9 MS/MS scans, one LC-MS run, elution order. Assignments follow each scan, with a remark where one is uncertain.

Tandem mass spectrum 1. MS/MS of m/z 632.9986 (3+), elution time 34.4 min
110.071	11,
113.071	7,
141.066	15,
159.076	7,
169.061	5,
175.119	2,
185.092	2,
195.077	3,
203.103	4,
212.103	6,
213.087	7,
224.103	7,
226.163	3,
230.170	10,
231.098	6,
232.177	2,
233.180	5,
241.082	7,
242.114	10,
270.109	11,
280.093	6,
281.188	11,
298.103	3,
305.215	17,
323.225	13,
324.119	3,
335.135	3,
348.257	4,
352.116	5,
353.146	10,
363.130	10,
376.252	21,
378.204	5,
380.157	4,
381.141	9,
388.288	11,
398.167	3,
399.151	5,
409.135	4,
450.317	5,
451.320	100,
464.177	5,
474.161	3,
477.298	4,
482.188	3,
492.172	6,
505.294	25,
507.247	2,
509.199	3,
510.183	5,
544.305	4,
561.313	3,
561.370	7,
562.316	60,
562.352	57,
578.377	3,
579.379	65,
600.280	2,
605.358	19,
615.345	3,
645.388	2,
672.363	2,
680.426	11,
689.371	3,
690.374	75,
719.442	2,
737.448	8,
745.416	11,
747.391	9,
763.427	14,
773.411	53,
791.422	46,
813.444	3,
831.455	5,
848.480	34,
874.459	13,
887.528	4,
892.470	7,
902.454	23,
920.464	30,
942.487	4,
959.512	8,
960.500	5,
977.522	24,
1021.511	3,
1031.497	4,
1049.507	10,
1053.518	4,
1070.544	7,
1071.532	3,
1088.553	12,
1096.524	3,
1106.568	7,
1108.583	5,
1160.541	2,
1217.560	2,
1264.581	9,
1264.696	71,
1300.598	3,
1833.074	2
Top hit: [TMTpro]-AEGAGTEEE[Dehydrated]GTQK[TMTpro] (0.85); something else (0.15)
PTMs: a TMTpro tag on the N-terminus, dehydration on E9 and a TMTpro tag on K13; Chemical formula: C67[13C]14H131N17[15N]4O30; Matched intensity: 70%; Bond coverage: 11 of 12
Assignments: y1 (451.320) | y1^2+ (226.163) | y2 (579.379) | y3 (680.426) | y4 (737.448) | y5 (848.480) | y6 (977.522) | y7 (1106.568) | b1 (376.252) | b2 (505.294) | b3 (562.316) | b5 (690.374) | b6 (791.422) | b7 (920.464) | b8 (1049.507) | b9 (1160.541) | b10 (1217.560) | y2-H2O (561.370) | y2-NH3 (562.352) | y4-H2O (719.442) | y5-NH3 (831.455) | y6-H2O (959.512) | y6-NH3 (960.500) | y7-H2O (1088.553) | b3-H2O (544.305) | b4-H2O (615.345) | b5-H2O (672.363) | b6-H2O (773.411) | b7-H2O (902.454) | b8-H2O (1031.497) | b11-H2O (1300.598) | a1 (348.257) | a2 (477.298) | a6 (763.427) | a7 (892.470) | a8 (1021.511) | int(E[Dehydrated]G-CO) (141.066) | int(GT) (159.076) | int(E[Dehydrated]G) (169.061) | int(TE-CO) (203.103) | int(EE[Dehydrated]-CO) (213.087) | int(TE) (231.098) | int(EE[Dehydrated]) (241.082) | int(E[Dehydrated]GT) (270.109) | int(EE[Dehydrated]G-H2O) (280.093) | int(EE[Dehydrated]G) (298.103) | int(E[Dehydrated]GTQ) (398.167) | int(EE[Dehydrated]GT) (399.151) | tag ion (305.215)

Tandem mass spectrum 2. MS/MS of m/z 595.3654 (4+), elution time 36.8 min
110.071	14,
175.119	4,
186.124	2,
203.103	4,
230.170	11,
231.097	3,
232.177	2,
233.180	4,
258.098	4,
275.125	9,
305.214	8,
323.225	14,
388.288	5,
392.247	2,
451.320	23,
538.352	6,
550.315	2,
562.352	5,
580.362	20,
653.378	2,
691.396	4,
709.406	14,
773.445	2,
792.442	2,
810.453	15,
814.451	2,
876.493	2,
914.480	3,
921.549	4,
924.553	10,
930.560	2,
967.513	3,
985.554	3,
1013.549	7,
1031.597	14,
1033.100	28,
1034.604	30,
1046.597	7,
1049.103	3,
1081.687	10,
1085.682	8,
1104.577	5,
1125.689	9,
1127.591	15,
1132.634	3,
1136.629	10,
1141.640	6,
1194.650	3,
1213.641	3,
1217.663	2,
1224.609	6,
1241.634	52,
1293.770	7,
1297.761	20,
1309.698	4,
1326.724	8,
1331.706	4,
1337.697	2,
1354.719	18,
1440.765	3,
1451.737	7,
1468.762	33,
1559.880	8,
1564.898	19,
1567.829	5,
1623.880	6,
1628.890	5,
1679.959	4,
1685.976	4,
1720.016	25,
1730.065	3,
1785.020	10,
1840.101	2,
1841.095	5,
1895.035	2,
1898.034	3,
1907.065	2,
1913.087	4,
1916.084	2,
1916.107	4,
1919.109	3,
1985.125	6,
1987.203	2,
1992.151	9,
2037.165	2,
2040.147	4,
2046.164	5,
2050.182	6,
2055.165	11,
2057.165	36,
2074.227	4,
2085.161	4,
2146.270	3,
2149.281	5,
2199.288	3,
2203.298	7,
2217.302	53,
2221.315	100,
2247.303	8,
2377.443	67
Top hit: [TMTpro]-SSAVK[TMTpro]PDK[TMTpro]DSK[TMTpro] (0.90)
PTMs: a TMTpro tag on the N-terminus, a TMTpro tag on K5, a TMTpro tag on K8 and a TMTpro tag on K11; Chemical formula: C80[13C]28H184N18[15N]8O31; Matched intensity: 10%; Bond coverage: 8 of 10
Assignments: y1 (451.320) | y2 (538.352) | y3 (653.378) | y4 (1085.682) | y6 (1297.761) | y7 (1730.065) | y10 (1987.203) | b1 (392.247) | b3 (550.315) | b5 (1081.687) | b7 (1293.770) | b9 (1841.095) | tag ion (305.214)

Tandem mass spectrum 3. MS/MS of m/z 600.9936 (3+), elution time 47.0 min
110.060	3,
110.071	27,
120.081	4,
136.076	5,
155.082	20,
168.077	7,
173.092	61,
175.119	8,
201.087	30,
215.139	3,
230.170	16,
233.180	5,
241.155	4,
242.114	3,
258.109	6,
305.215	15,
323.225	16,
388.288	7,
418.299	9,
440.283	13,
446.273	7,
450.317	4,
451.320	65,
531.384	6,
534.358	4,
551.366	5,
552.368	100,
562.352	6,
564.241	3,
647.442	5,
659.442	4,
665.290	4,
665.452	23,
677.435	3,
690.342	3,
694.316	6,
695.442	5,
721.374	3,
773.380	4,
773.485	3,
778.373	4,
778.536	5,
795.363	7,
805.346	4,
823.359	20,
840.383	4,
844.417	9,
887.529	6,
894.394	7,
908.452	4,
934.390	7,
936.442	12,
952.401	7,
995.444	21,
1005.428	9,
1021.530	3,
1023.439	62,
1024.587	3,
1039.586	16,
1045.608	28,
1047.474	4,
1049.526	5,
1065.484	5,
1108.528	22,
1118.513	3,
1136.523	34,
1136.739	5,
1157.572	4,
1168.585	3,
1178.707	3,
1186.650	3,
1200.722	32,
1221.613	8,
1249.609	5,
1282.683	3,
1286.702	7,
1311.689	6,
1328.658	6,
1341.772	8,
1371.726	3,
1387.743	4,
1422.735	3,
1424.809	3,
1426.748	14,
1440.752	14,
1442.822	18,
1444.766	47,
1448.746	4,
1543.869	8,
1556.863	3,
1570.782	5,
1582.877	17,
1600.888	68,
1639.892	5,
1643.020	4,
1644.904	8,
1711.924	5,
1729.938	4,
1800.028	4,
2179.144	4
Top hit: AEGTTYRDELLTK[TMTpro] (0.99)
PTMs: a TMTpro tag on K13; Chemical formula: C72[13C]7H130N18[15N]2O27; Matched intensity: 54%; Bond coverage: 11 of 12
Assignments: y1 (451.320) | y2 (552.368) | y3 (665.452) | y4 (778.536) | y7 (1178.707) | y8 (1341.772) | y9 (1442.822) | y10 (1543.869) | y11 (1600.888) | y12 (1729.938) | b2 (201.087) | b3 (258.109) | b8 (894.394) | b9 (1023.439) | b10 (1136.523) | b11 (1249.609) | y2-H2O (534.358) | y3-H2O (647.442) | y9-H2O (1424.809) | y11-H2O (1582.877) | y12-H2O (1711.924) | b9-H2O (1005.428) | b10-H2O (1118.513) | a2 (173.092) | a9 (995.444) | a10 (1108.528) | a11 (1221.613) | int(LT) (215.139) | int(YRDE) (564.241) | Y immonium (136.076) | tag ion (305.215)

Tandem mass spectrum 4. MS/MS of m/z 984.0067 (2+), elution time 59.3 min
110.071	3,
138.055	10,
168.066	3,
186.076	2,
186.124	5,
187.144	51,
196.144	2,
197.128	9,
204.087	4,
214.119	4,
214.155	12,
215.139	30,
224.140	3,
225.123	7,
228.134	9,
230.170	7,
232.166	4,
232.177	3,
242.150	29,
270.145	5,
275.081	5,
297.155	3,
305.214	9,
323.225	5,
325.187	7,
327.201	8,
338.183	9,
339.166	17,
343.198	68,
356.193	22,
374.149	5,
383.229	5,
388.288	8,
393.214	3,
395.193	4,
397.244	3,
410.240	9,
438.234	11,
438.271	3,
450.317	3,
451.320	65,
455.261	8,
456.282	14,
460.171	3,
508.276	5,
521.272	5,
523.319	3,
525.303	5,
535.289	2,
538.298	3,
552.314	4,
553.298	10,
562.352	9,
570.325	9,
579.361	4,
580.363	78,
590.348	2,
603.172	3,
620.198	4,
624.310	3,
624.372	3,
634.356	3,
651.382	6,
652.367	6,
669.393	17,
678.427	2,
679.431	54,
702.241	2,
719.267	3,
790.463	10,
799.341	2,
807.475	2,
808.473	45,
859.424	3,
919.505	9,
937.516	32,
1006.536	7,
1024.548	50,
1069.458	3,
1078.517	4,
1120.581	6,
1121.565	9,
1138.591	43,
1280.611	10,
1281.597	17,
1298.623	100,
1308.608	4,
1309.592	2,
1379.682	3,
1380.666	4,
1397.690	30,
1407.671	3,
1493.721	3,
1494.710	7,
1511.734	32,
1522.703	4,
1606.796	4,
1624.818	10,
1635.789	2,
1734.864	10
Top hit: TIQLNVC[Carbamidomethyl]NSEEVEK[TMTpro] (0.99)
PTMs: carbamidomethylation on C7 and a TMTpro tag on K14; Chemical formula: C76[13C]7H140N20[15N]2O30S; Matched intensity: 82%; Bond coverage: 12 of 13
Assignments: y1 (451.320) | y2 (580.363) | y3 (679.431) | y4 (808.473) | y5 (937.516) | y6 (1024.548) | y7 (1138.591) | y8 (1298.623) | y9 (1397.690) | y10 (1511.734) | y11 (1624.818) | b2 (215.139) | b3 (343.198) | b4 (456.282) | b5 (570.325) | b6 (669.393) | y2-H2O (562.352) | y4-H2O (790.463) | y5-H2O (919.505) | y6-H2O (1006.536) | y7-H2O (1120.581) | y7-NH3 (1121.565) | y8-H2O (1280.611) | y8-NH3 (1281.597) | y9-H2O (1379.682) | y9-NH3 (1380.666) | y10-H2O (1493.721) | y10-NH3 (1494.710) | y11-H2O (1606.796) | y12-H2O (1734.864) | b2-H2O (197.128) | b3-H2O (325.187) | b4-H2O (438.271) | b5-H2O (552.314) | b5-NH3 (553.298) | b6-H2O (651.382) | b6-NH3 (652.367) | a2 (187.144) | int(NV-CO) (186.124) | int(NV) (214.119) | int(IQ-CO) (214.155) | int(LN) (228.134) | int(IQ) (242.150) | int(C[Carbamidomethyl]N) (275.081) | int(LNV) (327.201) | int(QLN) (356.193) | int(NVC[Carbamidomethyl]) (374.149) | int(QLNV) (455.261) | int(NSEE) (460.171) | tag ion (305.214)

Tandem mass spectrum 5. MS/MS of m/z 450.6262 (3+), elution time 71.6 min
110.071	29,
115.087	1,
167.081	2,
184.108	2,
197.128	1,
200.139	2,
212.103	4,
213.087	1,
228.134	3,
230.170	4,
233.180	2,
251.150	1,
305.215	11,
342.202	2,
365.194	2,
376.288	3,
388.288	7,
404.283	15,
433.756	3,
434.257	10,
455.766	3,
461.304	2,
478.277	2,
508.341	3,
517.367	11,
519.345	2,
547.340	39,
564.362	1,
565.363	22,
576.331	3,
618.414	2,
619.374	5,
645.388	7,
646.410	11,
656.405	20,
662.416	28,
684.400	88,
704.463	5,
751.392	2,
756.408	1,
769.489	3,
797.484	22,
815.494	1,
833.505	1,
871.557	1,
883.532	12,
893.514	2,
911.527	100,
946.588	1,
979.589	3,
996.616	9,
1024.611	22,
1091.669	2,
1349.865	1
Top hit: [TMTpro]-VLELT[Dehydrated]GK[TMTpro] (0.40); something else (0.60)
Assignments: y2 (508.341) | y4 (704.463) | y5 (833.505) | y6 (946.588) | b1 (404.283) | b2 (517.367) | b3 (646.410) | y5-H2O (815.494) | a1 (376.288) | a3 (618.414) | precursor (1349.865) | tag ion (305.215)

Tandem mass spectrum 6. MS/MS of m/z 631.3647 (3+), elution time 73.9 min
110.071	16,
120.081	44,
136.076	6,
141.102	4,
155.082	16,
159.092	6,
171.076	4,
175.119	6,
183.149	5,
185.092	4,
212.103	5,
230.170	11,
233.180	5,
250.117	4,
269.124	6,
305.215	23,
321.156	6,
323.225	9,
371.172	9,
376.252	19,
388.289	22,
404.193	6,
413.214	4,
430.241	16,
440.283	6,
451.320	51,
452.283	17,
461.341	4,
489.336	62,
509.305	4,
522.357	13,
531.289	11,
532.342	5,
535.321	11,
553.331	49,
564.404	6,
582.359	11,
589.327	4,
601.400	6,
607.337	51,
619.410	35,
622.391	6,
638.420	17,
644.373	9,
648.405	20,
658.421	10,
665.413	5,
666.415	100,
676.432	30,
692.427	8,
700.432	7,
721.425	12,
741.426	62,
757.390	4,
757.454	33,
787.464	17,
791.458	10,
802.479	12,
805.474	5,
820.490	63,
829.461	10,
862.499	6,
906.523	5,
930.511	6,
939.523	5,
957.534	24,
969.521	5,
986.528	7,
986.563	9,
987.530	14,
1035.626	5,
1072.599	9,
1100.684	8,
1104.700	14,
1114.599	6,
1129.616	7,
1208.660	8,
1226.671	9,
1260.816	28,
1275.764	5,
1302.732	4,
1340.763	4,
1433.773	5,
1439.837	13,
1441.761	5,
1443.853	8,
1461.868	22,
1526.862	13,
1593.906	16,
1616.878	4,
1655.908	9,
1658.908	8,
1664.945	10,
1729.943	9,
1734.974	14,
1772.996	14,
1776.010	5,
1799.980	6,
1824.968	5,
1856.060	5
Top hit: [TMTpro]-FTLPGPS[Dehydrated]TEGPAK[TMTpro] (0.85); something else (0.15)
PTMs: a TMTpro tag on the N-terminus, dehydration on S7 and a TMTpro tag on K13; Chemical formula: C75[13C]14H140N16[15N]4O24; Matched intensity: 45%; Bond coverage: 11 of 12
Assignments: y1 (451.320) | y2 (522.357) | y3 (619.410) | y4 (676.432) | y5 (805.474) | y6 (906.523) | y8 (1072.599) | y9 (1129.616) | y10 (1226.671) | b1 (452.283) | b2 (553.331) | b3 (666.415) | b5 (820.490) | b7 (986.563) | b12 (1441.761) | y3-H2O (601.400) | y4-H2O (658.421) | y5-H2O (787.464) | y7-H2O (957.534) | y10-H2O (1208.660) | b2-H2O (535.321) | b3-H2O (648.405) | b5-H2O (802.479) | a3 (638.420) | int(PG) (155.082) | int(S[Dehydrated]T) (171.076) | int(PGPS[Dehydrated]) (321.156) | F immonium (120.081) | tag ion (305.215)

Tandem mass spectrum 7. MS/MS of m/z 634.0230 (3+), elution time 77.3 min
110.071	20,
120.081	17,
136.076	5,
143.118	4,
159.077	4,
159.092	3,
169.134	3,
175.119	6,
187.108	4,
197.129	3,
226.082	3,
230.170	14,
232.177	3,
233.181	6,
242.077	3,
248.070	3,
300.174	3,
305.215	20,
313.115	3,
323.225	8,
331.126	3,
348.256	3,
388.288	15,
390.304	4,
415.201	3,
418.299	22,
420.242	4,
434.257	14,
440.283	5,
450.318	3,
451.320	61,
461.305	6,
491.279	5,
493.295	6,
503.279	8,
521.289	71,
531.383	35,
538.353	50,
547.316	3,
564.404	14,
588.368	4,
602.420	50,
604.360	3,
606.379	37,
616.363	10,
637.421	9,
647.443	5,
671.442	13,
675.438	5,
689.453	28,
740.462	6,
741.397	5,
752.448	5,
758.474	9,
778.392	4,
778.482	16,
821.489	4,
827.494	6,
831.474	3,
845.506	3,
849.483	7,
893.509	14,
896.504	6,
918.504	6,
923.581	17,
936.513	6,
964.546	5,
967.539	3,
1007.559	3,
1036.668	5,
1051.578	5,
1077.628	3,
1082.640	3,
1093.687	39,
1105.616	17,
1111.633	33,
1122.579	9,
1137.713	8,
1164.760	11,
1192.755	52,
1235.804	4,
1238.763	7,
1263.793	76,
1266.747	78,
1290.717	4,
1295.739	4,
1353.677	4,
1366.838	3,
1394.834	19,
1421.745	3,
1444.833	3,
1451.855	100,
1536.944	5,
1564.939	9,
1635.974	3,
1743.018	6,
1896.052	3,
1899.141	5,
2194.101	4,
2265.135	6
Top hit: [TMTpro]-LLASC[Carbamidomethyl]SADMT[Dehydrated]IK[TMTpro] (0.90)
PTMs: a TMTpro tag on the N-terminus, carbamidomethylation on C5, dehydration on T10 and a TMTpro tag on K12; Chemical formula: C70[13C]14H144N16[15N]4O24S2; Matched intensity: 26%; Bond coverage: 11 of 11
Assignments: y1 (451.320) | y2 (564.404) | y3 (647.443) | y4 (778.482) | y5 (893.509) | y6 (964.546) | y7 (1051.578) | b1 (418.299) | b2 (531.383) | b3 (602.420) | b4 (689.453) | b5 (849.483) | b6 (936.513) | b7 (1007.559) | b8 (1122.579) | b4-H2O (671.442) | b5-H2O (831.474) | b6-H2O (918.504) | a1 (390.304) | a5 (821.489) | tag ion (305.215)

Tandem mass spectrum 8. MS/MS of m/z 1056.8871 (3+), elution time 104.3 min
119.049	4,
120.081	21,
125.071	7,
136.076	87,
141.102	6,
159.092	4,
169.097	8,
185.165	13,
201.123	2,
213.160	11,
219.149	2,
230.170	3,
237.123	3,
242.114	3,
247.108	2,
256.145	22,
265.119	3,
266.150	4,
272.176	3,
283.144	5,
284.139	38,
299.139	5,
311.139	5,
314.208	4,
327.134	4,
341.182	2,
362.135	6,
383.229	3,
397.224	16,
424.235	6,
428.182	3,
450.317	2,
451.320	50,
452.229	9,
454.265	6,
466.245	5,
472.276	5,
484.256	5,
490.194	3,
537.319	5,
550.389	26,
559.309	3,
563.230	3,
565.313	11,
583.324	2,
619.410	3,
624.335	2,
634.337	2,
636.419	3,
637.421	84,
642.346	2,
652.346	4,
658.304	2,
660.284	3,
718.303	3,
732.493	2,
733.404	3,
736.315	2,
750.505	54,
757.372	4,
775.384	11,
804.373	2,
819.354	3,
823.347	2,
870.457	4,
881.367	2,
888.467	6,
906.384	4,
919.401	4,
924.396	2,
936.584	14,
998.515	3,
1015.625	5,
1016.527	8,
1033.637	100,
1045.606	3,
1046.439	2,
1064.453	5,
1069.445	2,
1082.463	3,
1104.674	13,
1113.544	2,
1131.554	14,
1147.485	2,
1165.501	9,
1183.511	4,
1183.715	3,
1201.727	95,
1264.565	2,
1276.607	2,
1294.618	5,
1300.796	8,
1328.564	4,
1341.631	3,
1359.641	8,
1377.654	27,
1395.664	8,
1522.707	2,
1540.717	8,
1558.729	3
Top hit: IVTSASTDLQDYTYYFVPAPWLSVK[TMTpro] (0.99)
PTMs: a TMTpro tag on K25; Chemical formula: C144[13C]7H223N29[15N]2O43; Matched intensity: 86%; Bond coverage: 20 of 24
Assignments: y1 (451.320) | y2 (550.389) | y3 (637.421) | y4 (750.505) | y5 (936.584) | y6 (1033.637) | y7 (1104.674) | y8 (1201.727) | y9 (1300.796) | b2 (213.160) | b3 (314.208) | b5 (472.276) | b6 (559.309) | b8 (775.384) | b9 (888.467) | b10 (1016.527) | b11 (1131.554) | b12 (1294.618) | b13 (1395.664) | b14 (1558.729) | y3-H2O (619.410) | y4-H2O (732.493) | y6-H2O (1015.625) | y8-H2O (1183.715) | b4-H2O (383.229) | b5-H2O (454.265) | b7-H2O (642.346) | b8-H2O (757.372) | b9-H2O (870.457) | b10-H2O (998.515) | b11-H2O (1113.544) | b12-H2O (1276.607) | b13-H2O (1377.654) | b14-H2O (1540.717) | a2 (185.165) | int(PA-CO) (141.102) | int(PA) (169.097) | int(VT) (201.123) | int(YT-CO) (237.123) | int(YT-H2O) (247.108) | int(PW-CO) (256.145) | int(YT) (265.119) | int(PAP) (266.150) | int(YF-CO) (283.144) | int(PW) (284.139) | int(YY-CO) (299.139) | int(YF) (311.139) | int(YY) (327.134) | int(PWL) (397.224) | int(YTY) (428.182) | int(PAPW) (452.229) | int(PWLS) (484.256) | int(PAPWL) (565.313) | int(PWLSV) (583.324) | int(PAPWLS) (652.346) | F immonium (120.081) | Y immonium (136.076) | W immonium (159.092)

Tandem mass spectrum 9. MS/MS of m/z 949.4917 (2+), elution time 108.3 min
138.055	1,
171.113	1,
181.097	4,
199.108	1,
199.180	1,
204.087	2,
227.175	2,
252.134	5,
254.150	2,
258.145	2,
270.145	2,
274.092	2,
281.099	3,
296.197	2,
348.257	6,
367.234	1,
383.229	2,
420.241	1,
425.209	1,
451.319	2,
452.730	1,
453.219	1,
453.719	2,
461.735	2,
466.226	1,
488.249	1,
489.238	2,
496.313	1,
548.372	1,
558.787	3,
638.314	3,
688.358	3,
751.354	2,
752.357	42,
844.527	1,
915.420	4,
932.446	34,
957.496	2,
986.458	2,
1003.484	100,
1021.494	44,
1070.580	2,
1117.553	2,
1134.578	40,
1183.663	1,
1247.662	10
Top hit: [TMTpro]-DM[Oxidation]ANPTALLLSAVMM (0.99)
PTMs: a TMTpro tag on the N-terminus and oxidation on M2; Chemical formula: C75[13C]7H141N17[15N]2O25S3; Matched intensity: 88%; Bond coverage: 7 of 14
Assignments: y2 (281.099) | b1 (420.241) | b3 (638.314) | b4 (752.357) | b7 (1021.494) | b8 (1134.578) | b9 (1247.662) | b4-CH4SO (688.358) | b6-H2O (932.446) | b7-CH4SO (957.496) | b7-H2O (1003.484) | b8-CH4SO (1070.580) | b8-NH3 (1117.553) | b9-CH4SO (1183.663) | int(AV) (171.113) | int(PT-H2O) (181.097) | int(PT) (199.108) | int(LL-CO) (199.180) | int(LL) (227.175) | int(PTA-H2O) (252.134) | int(SAV) (258.145) | int(PTA) (270.145) | int(PTAL) (383.229) | int(PTALL) (496.313)

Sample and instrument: Species: Rattus norvegicus. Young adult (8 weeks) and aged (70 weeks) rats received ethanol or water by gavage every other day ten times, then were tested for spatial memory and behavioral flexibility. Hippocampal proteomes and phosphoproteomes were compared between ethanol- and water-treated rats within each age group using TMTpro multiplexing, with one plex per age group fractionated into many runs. Sample details: material: hippocampus; time: young adult (8 weeks old at start); tmt mix: ethanol gavage and water gavage rats; fraction: 12. Digestion of the proteins employed trypsin. Which instrument? Q Exactive HF.